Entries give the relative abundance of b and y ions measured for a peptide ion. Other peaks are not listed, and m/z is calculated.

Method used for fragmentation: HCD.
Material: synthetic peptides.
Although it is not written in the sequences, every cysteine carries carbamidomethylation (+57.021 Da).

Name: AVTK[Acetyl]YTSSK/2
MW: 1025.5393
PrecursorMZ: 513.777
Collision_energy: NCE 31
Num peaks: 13
147.113 6 y1
171.113 30 b2
234.145 6 y2
272.160 18 b3
321.177 12 y3
378.200 3 y6(2+)
422.225 17 y4
428.724 35 y7(2+)
478.258 4 y8(2+)
585.288 50 y5
755.393 25 y6
856.441 100 y7
955.509 2 y8

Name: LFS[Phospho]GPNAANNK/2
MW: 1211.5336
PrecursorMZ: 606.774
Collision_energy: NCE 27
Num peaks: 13
147.113 25 y1
261.160 67 b2
364.688 13 y7(2+)
375.199 35 y3
428.158 20 b3
446.236 42 y4
517.273 29 y5
550.232 13 y10(2+)
631.316 15 y6
728.369 51 y7
785.390 63 y8
952.388 100 y9
1099.457 6 y10

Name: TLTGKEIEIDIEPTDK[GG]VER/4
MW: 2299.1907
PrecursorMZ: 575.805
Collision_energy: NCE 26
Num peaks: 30
175.119 5 y1
215.139 50 b2
304.162 6 y2
316.187 2 b3
323.188 3 y4(2+)
380.701 6 y5(2+)
403.230 7 y3
436.740 5 b8(2+)
476.916 3 y11(3+)
479.751 100 y7(2+)
544.273 13 y8(2+)
550.795 7 b10(2+)
600.815 8 y9(2+)
630.346 8 b6
633.330 5 b16(3+)
643.337 4 y15(3+)
645.368 7 y4
658.328 35 y10(2+)
662.344 8 y16(3+)
696.027 88 y17(3+)
714.870 11 y11(2+)
733.722 5 y18(3+)
760.395 14 y5
779.391 6 y12(2+)
861.442 9 y6
872.472 20 b8
900.455 3 y14(2+)
958.495 89 y7
1087.538 12 y8
1100.583 7 b10

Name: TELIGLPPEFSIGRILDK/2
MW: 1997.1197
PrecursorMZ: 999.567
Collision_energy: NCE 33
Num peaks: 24
147.113 2 y1
231.098 27 b2
262.140 2 y2
344.182 28 b3
375.224 1 y3
457.266 2 b4
514.287 24 b5
627.371 6 b6
637.859 9 y11(2+)
686.385 71 y12(2+)
701.430 3 y6
742.927 1 y13(2+)
771.438 2 y14(2+)
827.980 2 y15(2+)
884.522 2 y16(2+)
901.547 4 y8
1048.615 6 y9
1177.658 3 y10
1274.710 11 y11
1354.725 5 b13
1371.763 100 y12
1484.847 3 y13
1541.869 13 y14
1654.953 2 y15

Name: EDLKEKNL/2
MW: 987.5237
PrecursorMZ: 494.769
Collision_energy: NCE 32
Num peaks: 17
132.102 28 y1
245.077 69 b2
246.145 34 y2
316.192 23 y5(2+)
358.161 9 b3
372.734 62 y6(2+)
374.240 28 y3
429.222 74 b7(2+)
430.248 23 y7(2+)
486.256 100 b4
503.282 46 y4
615.298 23 b5
631.377 80 y5
743.393 25 b6
744.461 32 y6
857.436 21 b7
859.488 13 y7

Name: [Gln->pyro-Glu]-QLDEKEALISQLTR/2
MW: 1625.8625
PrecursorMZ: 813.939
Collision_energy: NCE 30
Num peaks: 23
175.119 21 y1
225.123 7 b2
276.167 17 y2
340.150 25 b3
389.251 15 y3
469.193 10 b4
517.309 14 y4
579.846 42 y10(2+)
597.288 9 b5
604.341 100 y5
644.367 34 y11(2+)
701.880 7 y12(2+)
717.425 72 y6
726.330 38 b6
797.368 22 b7
830.509 59 y7
901.547 84 y8
910.452 13 b8
1023.536 8 b9
1030.589 79 y9
1158.684 11 y10
1238.626 2 b11
1287.727 2 y11

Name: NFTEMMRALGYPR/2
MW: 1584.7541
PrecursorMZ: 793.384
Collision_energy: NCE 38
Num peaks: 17
175.119 100 y1
262.119 74 b2
272.172 48 y2
363.166 22 b3
435.235 16 y3
482.263 5 y8(2+)
492.257 35 y4
547.784 51 y9(2+)
605.341 27 y5
612.305 6 y10(2+)
662.829 7 y11(2+)
676.378 57 y6
736.363 6 y12(2+)
910.391 7 b7
1151.534 31 b10
1314.597 28 b11
1411.650 6 b12

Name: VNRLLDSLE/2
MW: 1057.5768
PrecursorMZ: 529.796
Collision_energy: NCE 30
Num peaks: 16
148.060 87 y1
214.119 3 b2
261.145 22 y2
348.177 4 y3
356.211 4 b6(2+)
370.220 7 b3
399.727 15 b7(2+)
456.269 5 b8(2+)
483.304 8 b4
596.388 22 b5
689.372 2 y6
711.415 39 b6
798.447 100 b7
845.473 5 y7
911.531 62 b8
959.516 5 y8

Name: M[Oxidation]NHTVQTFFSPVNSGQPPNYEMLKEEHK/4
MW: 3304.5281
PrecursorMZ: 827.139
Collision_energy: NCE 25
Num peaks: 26
147.113 5 y1
413.214 6 y3
414.687 11 b7(2+)
488.221 12 b8(2+)
500.192 4 b4
561.755 19 b9(2+)
599.261 7 b5
605.271 12 b10(2+)
699.674 60 y18(3+)
727.319 10 b6
728.685 22 y19(3+)
757.869 100 y12(2+)
783.436 5 y6
828.367 26 b7
850.409 16 y14(2+)
893.925 23 y15(2+)
914.476 8 y7
950.947 39 y16(2+)
975.435 32 b8
1000.481 14 y17(2+)
1049.007 78 y18(2+)
1092.523 25 y19(2+)
1122.504 22 b9
1166.057 23 y20(2+)
1209.536 29 b10
1514.731 25 y12

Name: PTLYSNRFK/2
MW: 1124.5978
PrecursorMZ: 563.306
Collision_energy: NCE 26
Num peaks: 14
147.113 14 y1
199.108 52 b2
294.181 43 y2
312.192 23 b3
416.719 5 b7(2+)
464.256 34 y7(2+)
475.255 4 b4
490.253 4 b8(2+)
514.780 51 y8(2+)
651.357 52 y5
814.421 86 y6
927.505 100 y7
979.500 6 b8
1028.552 43 y8

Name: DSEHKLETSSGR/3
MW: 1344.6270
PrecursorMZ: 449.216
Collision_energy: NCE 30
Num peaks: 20
175.119 17 y1
203.066 26 b2
232.140 6 y2
254.130 6 y5(2+)
319.172 52 y3
355.677 6 b6(2+)
406.204 95 y4
420.198 6 b7(2+)
439.241 23 y8(2+)
469.168 14 b4
470.722 6 b8(2+)
507.252 100 y5
507.770 68 y9(2+)
572.291 21 y10(2+)
597.263 15 b5
615.807 9 y11(2+)
636.295 41 y6
710.347 6 b6
749.379 39 y7
877.474 17 y8

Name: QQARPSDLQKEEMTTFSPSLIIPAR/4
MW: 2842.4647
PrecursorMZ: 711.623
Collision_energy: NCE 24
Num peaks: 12
343.209 44 y3
433.777 100 y8(2+)
456.293 44 y4
477.293 22 y9(2+)
569.377 78 y5
659.983 22 b17(3+)
682.461 22 y6
769.493 22 y7
866.546 56 y8
872.420 11 b15(2+)
945.954 22 b16(2+)
989.470 33 b17(2+)

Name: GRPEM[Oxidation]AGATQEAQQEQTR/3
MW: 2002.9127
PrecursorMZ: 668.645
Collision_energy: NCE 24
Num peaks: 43
175.119 11 y1
214.130 11 b2
276.167 24 y2
329.652 3 b6(2+)
331.167 6 y5(2+)
358.163 9 b7(2+)
393.682 23 b8(2+)
395.196 13 y6(2+)
404.225 29 y3
430.715 17 y7(2+)
440.225 2 b4
444.206 39 b9(2+)
495.236 7 y8(2+)
508.235 41 b10(2+)
533.268 53 y4
559.265 18 y9(2+)
572.756 100 b11(2+)
587.261 8 b5
608.275 64 b12(2+)
609.789 16 y10(2+)
645.308 4 y11(2+)
658.298 13 b6
661.326 87 y5
672.304 35 b13(2+)
673.818 1 y12(2+)
709.337 2 y13(2+)
715.319 13 b7
736.333 24 b14(2+)
786.356 50 b8
789.385 82 y6
800.855 16 b15(2+)
860.422 81 y7
864.884 11 b16(2+)
887.404 32 b9
895.902 3 y16(2+)
915.408 7 b17(2+)
989.465 54 y8
1015.463 17 b10
1117.523 17 y9
1144.505 16 b11
1215.542 14 b12
1218.571 5 y10
1343.601 6 b13

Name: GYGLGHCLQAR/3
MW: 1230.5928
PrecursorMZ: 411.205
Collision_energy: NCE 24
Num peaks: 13
175.119 2 y1
221.092 7 b2
246.156 2 y2
278.114 3 b3
374.215 3 y3
392.698 12 y6(2+)
421.208 24 y7(2+)
477.751 8 y8(2+)
487.299 6 y4
506.261 100 y9(2+)
647.329 14 y5
784.388 1 y6
841.410 4 y7